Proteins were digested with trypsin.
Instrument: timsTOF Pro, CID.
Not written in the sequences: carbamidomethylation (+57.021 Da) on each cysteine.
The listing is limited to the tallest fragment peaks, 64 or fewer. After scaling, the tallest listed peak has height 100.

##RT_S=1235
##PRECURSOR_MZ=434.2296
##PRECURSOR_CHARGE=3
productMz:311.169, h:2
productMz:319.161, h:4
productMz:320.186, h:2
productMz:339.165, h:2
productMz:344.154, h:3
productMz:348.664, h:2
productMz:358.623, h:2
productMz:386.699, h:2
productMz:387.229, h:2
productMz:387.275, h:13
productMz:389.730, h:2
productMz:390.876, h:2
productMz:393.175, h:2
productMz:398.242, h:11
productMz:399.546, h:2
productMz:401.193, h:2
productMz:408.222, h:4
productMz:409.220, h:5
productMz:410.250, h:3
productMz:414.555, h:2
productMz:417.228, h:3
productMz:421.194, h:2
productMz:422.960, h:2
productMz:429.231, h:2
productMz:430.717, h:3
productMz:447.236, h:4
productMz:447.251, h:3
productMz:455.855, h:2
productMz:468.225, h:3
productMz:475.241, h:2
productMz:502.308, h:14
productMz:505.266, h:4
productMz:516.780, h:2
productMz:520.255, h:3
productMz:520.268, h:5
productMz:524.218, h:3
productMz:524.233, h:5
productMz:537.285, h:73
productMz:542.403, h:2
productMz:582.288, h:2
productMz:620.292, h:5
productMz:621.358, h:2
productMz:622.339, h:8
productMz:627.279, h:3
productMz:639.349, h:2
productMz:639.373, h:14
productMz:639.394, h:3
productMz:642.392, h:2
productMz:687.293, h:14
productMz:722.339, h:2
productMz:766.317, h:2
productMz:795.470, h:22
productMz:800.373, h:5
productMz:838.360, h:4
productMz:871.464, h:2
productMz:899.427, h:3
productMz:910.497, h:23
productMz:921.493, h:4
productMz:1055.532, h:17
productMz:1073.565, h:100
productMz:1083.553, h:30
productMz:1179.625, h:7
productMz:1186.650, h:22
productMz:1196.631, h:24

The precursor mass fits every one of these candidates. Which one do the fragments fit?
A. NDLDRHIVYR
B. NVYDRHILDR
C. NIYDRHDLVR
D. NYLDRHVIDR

The peptide is NIYDRHDLVR (C). Per candidate, the matched b and y ions number 1 for A, 1 for B, 8 for C and 6 for D.

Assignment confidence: almost certain, 99%
Fragment annotation: 320.186 (y5++), 387.275 (y3), 398.242 (y6++), 447.236 (y7-NH3++), 502.308 (y4), 537.285 (y8++), 621.358 (y5-H2O), 622.339 (y5-NH3), 639.373 (y5), 795.470 (y6), 910.497 (y7), 1073.565 (y8), 1186.650 (y9)